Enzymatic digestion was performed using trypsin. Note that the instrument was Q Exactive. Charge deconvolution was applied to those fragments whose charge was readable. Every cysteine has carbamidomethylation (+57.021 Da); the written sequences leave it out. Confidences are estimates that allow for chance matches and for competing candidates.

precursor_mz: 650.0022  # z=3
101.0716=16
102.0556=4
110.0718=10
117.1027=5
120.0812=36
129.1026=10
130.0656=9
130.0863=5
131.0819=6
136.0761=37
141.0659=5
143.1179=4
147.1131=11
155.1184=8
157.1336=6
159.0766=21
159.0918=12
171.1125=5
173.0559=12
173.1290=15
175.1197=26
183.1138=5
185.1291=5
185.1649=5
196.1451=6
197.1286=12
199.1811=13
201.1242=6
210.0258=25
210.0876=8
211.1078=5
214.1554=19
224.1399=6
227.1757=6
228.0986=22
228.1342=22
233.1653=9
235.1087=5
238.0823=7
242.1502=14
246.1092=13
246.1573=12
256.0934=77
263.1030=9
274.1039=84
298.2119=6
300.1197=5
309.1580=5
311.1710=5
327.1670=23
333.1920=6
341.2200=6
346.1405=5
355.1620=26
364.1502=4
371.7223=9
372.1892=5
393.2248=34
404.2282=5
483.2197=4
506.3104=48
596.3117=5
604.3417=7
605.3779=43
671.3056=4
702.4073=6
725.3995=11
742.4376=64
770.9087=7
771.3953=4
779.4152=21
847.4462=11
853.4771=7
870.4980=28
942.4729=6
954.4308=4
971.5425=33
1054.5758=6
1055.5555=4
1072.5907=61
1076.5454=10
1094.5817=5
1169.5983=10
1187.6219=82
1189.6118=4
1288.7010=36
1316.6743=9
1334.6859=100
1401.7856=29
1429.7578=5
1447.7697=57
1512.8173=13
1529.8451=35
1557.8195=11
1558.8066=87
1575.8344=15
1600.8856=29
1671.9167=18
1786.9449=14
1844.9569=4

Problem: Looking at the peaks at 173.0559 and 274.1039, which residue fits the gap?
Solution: gap=101.0480; residue=threonine (T); residue mass=101.0477

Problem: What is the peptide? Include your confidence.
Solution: DGTVQLFDTTQHVIFAR
Reliability: confident, 99%
Could also be: none

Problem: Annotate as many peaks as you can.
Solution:
mz,ion
101.07,imm. Q
110.07,imm. H
120.08,imm. F
131.08,GT-CO internal
141.07,GT-H2O internal
159.08,GT internal
173.06,b2
173.13,TV-CO internal
175.12,y1
183.11,TV-H2O internal
201.12,TV internal
214.16,QL-CO internal
228.13,VQ internal
235.11,FD-CO internal
242.15,QL internal
246.11,a3
246.16,y2
256.09,b3-H2O
263.10,FD internal
274.10,b3
341.22,VQL internal
346.14,FDT-H2O internal
355.16,b4-H2O
364.15,FDT internal
371.72,y6++
393.22,y3
483.22,b5-H2O
506.31,y4
596.31,b6-H2O
605.38,y5
742.44,y6
779.42,y13-H2O++
853.48,y7-NH3
870.50,y7
971.54,y8
1054.58,y9-H2O
1055.56,y9-NH3
1072.59,y9
1169.60,y10-H2O
1187.62,y10
1316.67,y11-H2O
1334.69,y11
1429.76,y12-H2O
1447.77,y12
1557.82,y13-H2O
1558.81,y13-NH3
1575.83,y13

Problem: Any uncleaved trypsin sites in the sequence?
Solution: No.

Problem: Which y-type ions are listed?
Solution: y1, y2, y3, y4, y5, y6, y7, y8, y9, y10, y11, y12 and y13.